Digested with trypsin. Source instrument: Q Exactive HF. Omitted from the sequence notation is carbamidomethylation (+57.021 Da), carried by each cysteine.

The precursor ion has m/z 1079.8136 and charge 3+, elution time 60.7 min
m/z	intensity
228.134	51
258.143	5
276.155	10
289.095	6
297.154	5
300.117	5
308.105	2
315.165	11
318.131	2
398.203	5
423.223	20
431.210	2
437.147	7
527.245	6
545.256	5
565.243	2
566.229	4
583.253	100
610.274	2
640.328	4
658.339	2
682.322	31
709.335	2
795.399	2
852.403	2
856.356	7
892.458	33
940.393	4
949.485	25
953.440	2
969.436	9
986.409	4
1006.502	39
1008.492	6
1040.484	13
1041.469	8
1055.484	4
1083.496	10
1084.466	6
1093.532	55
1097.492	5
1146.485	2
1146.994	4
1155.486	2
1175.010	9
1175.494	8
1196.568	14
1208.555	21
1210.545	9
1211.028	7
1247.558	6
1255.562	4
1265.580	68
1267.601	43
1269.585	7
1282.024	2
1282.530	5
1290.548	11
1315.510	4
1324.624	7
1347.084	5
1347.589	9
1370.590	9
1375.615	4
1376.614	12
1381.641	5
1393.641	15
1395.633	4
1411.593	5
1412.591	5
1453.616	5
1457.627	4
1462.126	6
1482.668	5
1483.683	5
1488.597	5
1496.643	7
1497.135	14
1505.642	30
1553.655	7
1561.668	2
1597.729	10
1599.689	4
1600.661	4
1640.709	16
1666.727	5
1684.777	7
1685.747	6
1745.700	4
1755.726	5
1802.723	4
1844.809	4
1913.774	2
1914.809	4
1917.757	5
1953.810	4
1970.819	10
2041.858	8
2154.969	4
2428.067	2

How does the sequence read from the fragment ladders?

With m/z 1079.8136 and charge 3+, the precursor has a neutral mass of 3236.419 Da.

y series, read from the C-terminus, beginning at water plus a proton (19.018):
y2 276.155: +257.137 = a gap, perhaps E + K, or R + T
y3 423.223: +147.068 = F
y4 583.253: +160.030 = C(+57.02)
y5 682.322: +99.069 = V
y6 795.399: +113.077 = L/I
y7 892.458: +97.059 = P
y8 949.485: +57.027 = G
y9 1006.502: +57.017 = G
y10 1093.532: +87.030 = S
y11 1208.555: +115.023 = D
y12 1265.580: +57.025 = G
y13 1393.641: +128.061 = Q
y14 1553.655: +160.014 = C(+57.02)
y16 1755.726: +202.071 = a gap, perhaps A + M, or D + S
y? 1970.819: +215.093 = a gap, perhaps N + T, or Q + S
y? 2041.858: +71.039 = A
Last y -> MH+ (whole peptide): 1195.57 = an unread stretch

b ions in order from the N-terminus, measured from a proton (1.007):
b2 228.134: +227.127 = a gap, perhaps A + R, or L/I + N, or Q + V
b3 315.165: +87.031 = S
b5 545.256: +230.091 = a gap, perhaps E + T, or M + V
b6 658.339: +113.083 = L/I
b? 1083.496: +425.157 = an unread stretch
b? 1196.568: +113.072 = L/I
b? 1267.601: +71.033 = A
b? 1324.624: +57.023 = G
b? 1381.641: +57.017 = G
b? 1597.729: +216.088 = a gap, perhaps D + T, or E + S
b? 1684.777: +87.048 = S
b? 1844.809: +160.032 = C(+57.02)

The complement of y 1755.726 lies 101.07 from b 1381.641: T
The complement of y 1755.726 lies 115.02 from b 1597.729: D

Partial sequence: [227.127]S[230.091]L[425.157]LAGGTDSCQGDSGGPLVCF[257.137]. Mass does not tell L from I, so L stands for either.

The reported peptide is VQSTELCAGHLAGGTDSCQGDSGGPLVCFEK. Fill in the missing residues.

VQ weighs 227.127, for the gap of 227.127.
TE weighs 230.090, for the gap of 230.091.
C(+57.02)AGH weighs 425.148, for the gap of 425.157.
EK weighs 257.138, for the gap of 257.137.
Its calculated mass is 3236.417 Da, and the precursor gives 3236.419.

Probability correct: 0.99
Annotated peaks:
228.134	b2
258.143	y2-H2O
276.155	y2
289.095	internal CQ
297.154	b3-H2O
300.117	internal STE-H2O
308.105	internal CF
315.165	b3
318.131	internal STE
398.203	y6²⁺
423.223	y3
431.210	internal STEL
437.147	internal CFE
527.245	b5-H2O
545.256	b5
565.243	y4-H2O
566.229	y4-NH3
583.253	y4
640.328	b6-H2O
658.339	b6
682.322	y5
795.399	y6
892.458	y7
949.485	y8
1006.502	y9
1055.484	a10
1083.496	b10
1093.532	y10
1146.485	y22²⁺
1146.994	y22²⁺ M+1
1175.010	y23²⁺
1196.568	b11
1208.555	y11
1210.545	y24²⁺
1247.558	y12-H2O
1265.580	y12
1267.601	b12
1282.024	y25-NH3²⁺
1282.530	y25-NH3²⁺ M+1
1290.548	y25²⁺
1324.624	b13
1347.084	y26²⁺
1347.589	y26²⁺ M+1
1375.615	y13-H2O
1376.614	y13-NH3
1381.641	b14
1393.641	y13
1411.593	y27²⁺
1453.616	y28-NH3²⁺
1462.126	y28²⁺
1496.643	y29-H2O²⁺
1497.135	y29-NH3²⁺
1505.642	y29²⁺
1553.655	y14
1597.729	b16
1640.709	y15
1666.727	b17-H2O
1684.777	b17
1755.726	y16
1844.809	b18
1913.774	y18
1953.810	y19-NH3
1970.819	y19
2041.858	y20
2154.969	y21